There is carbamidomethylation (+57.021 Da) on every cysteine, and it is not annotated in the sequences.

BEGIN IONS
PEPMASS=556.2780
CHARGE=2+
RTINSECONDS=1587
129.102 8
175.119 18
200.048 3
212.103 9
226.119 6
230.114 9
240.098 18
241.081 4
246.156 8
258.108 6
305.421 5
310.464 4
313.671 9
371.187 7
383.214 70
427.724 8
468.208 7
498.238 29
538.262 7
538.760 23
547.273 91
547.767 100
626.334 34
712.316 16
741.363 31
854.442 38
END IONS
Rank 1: QELDKDHAR
Confidence: confident, 99%
Calculated mass: 1110.5418 Da
Precursor error: -0.3 ppm
Intensity explained: 89%
Ion assignments: 175.119 y1 | 246.156 y2 | 383.214 y3 | 498.238 y4 | 626.334 y5 | 313.671 y5 2+ | 741.363 y6 | 854.442 y7 | 427.724 y7 2+ | 258.108 b2 | 371.187 b3 | 240.098 b2-H2O | 241.081 b2-NH3 | 468.208 b4-H2O | 712.316 b6-NH3 | 230.114 a2 | 547.273 prec-H2O 2+ | 547.767 prec-NH3 2+

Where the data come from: Sampled organism(s): Homo sapiens. For these spectra the fragmentation method was HCD.